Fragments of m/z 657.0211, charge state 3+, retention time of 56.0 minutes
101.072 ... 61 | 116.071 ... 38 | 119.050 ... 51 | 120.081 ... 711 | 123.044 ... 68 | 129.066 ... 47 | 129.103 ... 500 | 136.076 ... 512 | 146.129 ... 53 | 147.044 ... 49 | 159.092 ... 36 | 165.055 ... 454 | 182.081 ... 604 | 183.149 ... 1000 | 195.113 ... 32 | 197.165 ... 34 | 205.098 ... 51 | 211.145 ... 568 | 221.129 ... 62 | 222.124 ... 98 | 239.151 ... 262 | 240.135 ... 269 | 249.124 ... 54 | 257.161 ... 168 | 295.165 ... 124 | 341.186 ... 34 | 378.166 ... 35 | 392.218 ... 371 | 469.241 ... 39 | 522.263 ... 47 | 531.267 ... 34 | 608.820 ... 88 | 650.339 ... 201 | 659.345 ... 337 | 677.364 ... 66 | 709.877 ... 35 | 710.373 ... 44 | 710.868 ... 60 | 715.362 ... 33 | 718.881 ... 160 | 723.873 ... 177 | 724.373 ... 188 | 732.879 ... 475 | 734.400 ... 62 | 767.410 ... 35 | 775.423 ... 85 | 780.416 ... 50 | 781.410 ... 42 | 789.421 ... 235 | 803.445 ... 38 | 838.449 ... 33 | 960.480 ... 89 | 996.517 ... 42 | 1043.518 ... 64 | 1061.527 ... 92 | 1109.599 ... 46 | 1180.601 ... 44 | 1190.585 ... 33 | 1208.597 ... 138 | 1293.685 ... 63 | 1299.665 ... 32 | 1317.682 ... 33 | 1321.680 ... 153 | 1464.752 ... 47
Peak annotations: 101.072 is Imm-Q | 120.081 is Imm-F | 136.076 is Imm-Y | 182.081 is y1 | 183.149 is internal LP-CO | 211.145 is internal LP | 221.129 is internal TF-CO | 239.151 is b2-H2O | 240.135 is b2-NH3 | 249.124 is internal TF | 257.161 is b2 | 295.165 is y2 | 378.166 is internal TFE | 392.218 is y3 | 469.241 is b4 | 608.820 is b10^2 | 650.339 is b11-H2O^2 | 659.345 is b11^2 | 723.873 is b12-H2O^2 | 724.373 is b12-H2O^2 iso1 | 732.879 is b12^2 | 780.416 is b13-H2O^2 | 789.421 is b13^2 | 1299.665 is b11-H2O | 1317.682 is b11 | 1464.752 is b12
Match: KQPDTRITFETFLPIY [almost certain, 99%]
Order not shown by the fragments: K1-Q2, P3-D4, T5-E10

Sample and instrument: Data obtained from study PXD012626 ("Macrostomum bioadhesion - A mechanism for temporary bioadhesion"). Origin (species): Macrostomum lignano. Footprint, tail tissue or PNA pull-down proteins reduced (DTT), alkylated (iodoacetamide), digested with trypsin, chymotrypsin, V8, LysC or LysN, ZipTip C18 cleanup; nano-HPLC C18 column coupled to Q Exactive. Sample conditions: strain: DV1; material: tail tissue; extract: deglycosylated. The protease used was Lys-N. Recorded with HCD fragmentation (instrument: Q Exactive).